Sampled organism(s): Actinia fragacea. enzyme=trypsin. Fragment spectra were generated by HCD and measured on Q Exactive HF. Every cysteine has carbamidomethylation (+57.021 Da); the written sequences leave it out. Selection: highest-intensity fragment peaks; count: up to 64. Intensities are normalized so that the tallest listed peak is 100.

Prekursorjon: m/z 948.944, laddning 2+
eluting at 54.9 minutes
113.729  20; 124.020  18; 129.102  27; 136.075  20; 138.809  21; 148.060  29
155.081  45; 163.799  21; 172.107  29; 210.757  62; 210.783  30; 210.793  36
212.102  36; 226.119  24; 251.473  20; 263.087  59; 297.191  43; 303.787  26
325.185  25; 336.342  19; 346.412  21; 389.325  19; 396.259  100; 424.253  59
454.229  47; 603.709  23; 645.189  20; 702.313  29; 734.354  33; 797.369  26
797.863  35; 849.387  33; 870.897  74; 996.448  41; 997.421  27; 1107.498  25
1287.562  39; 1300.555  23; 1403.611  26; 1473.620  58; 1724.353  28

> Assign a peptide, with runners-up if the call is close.
VGPGLGEYQFDKETLDE - secure

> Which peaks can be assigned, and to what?
148.060: y(1); 263.087: y(2); 734.354: y(6); 849.387: y(7); 996.448: y(8); 1287.562: y(10); 1473.620: y(12); 870.897: y(15)²⁺; 424.253: b(5); 129.102: a(2); 396.259: a(5); 212.102: int GPG; 325.185: int GPGL; 454.229: int PGLGE; 136.075: Y immonium

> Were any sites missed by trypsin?
The enzyme failed to cut after K12, giving a count of 1.

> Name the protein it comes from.
Ferritin (LOC116295310, A0A6P8I236, Actinia tenebrosa), residues 154 to 170.